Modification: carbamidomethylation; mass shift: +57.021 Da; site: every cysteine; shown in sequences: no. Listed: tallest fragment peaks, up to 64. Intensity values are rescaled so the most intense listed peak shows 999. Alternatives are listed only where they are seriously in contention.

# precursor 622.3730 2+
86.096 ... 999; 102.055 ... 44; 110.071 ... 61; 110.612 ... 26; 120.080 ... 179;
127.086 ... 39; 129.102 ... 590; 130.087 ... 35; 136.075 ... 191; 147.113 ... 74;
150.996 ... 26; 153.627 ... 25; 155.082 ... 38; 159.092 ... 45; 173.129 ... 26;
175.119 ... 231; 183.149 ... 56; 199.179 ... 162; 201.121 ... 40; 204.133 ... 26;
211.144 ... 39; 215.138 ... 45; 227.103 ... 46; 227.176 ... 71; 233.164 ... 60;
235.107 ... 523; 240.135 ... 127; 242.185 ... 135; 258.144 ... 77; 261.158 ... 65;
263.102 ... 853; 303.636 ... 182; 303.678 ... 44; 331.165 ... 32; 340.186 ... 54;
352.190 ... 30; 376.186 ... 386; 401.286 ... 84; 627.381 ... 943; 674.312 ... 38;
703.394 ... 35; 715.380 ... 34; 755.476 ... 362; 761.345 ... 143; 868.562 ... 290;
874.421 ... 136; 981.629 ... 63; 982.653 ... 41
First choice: DFLLKPELLR (0.85); else DFLLKPEILR (0.15)
PTMs: none
Formula: C59H98N14O15
Theoretical neutral mass: 1242.7336 Da
Backbone bonds with an ion: 6 of 9
What each peak is for the first candidate:
175.119	y1 +R
401.286	y3 +LL
627.381	y5 +PE
755.476	y6 +K
868.562	y7 +L
263.102	b2 +DF
376.186	b3 +L
235.107	a2
199.179	internal LL-CO
227.103	internal PE
227.176	internal LL
233.164	internal FL-CO
242.185	internal LK
261.158	internal FL
340.186	internal PEL
86.096	L/I immonium
102.055	E immonium
120.080	F immonium

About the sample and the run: Species in the dataset: Caenorhabditis elegans and Homo sapiens. Digestion was done with trypsin. MS/MS on Q Exactive HF, fragmentation by HCD.